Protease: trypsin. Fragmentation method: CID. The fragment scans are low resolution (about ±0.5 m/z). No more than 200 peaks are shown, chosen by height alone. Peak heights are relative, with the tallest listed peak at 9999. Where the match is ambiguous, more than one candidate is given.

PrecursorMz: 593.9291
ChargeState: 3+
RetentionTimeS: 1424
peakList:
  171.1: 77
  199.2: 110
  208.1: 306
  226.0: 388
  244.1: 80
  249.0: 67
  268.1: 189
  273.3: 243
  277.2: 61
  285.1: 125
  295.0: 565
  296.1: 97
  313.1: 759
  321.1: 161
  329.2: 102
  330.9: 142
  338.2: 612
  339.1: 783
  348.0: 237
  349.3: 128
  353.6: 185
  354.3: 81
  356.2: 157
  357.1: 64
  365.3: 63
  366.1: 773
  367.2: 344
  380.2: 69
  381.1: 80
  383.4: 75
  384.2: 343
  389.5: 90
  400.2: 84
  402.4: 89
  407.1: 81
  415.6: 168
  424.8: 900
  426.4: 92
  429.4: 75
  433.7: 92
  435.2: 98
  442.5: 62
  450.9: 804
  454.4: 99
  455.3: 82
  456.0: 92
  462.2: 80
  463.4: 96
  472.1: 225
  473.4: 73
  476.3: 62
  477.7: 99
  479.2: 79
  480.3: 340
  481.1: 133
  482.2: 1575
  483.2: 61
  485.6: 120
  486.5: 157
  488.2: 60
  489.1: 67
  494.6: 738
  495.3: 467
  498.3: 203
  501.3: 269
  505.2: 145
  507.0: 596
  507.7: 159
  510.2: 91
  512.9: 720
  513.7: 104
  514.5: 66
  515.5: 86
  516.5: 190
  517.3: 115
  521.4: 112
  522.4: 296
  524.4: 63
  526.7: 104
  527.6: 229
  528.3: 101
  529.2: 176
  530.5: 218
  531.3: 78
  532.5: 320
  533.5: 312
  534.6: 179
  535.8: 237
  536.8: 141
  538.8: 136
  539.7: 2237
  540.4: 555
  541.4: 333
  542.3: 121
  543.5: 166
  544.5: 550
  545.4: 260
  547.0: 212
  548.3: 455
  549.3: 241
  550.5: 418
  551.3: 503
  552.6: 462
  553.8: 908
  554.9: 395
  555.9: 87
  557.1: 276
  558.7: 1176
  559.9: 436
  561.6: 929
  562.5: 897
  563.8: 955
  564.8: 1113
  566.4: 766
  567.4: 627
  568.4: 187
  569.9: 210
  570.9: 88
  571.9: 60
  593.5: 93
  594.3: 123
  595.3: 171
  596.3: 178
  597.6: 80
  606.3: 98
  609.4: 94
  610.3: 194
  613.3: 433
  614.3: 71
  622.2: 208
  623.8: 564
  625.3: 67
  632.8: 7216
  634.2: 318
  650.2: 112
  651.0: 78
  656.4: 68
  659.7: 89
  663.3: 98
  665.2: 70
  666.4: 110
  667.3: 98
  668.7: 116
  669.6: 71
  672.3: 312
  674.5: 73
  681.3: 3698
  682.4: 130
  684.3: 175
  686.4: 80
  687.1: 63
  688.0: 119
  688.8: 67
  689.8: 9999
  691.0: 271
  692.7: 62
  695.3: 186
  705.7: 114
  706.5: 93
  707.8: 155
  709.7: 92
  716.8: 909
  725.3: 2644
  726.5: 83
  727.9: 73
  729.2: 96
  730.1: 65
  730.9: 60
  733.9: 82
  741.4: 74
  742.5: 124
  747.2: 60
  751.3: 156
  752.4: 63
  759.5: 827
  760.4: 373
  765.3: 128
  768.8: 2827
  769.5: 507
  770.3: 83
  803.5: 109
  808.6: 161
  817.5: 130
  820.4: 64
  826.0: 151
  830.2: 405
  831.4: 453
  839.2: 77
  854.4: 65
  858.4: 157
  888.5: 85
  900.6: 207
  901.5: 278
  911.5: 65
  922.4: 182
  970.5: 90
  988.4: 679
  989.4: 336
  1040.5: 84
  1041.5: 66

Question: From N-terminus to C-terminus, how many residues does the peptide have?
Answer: Residues: 16.

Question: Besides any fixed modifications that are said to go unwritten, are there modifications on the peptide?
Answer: None.

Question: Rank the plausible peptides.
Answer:
1. ENSANDADDSTDTIRR: 99%

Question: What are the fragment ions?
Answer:
424.8 → y7 2+
482.2 → y8 2+
539.7 → y9 2+
632.8 → y11 2+
681.3 → y12-H2O 2+ or y12-NH3 2+
689.8 → y12 2+
725.3 → y13 2+ or b14 2+
768.8 → y14 2+

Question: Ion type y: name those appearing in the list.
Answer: y7, y8, y9, y11, y12 and y14.

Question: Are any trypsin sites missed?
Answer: The number of missed sites is 1: after R15.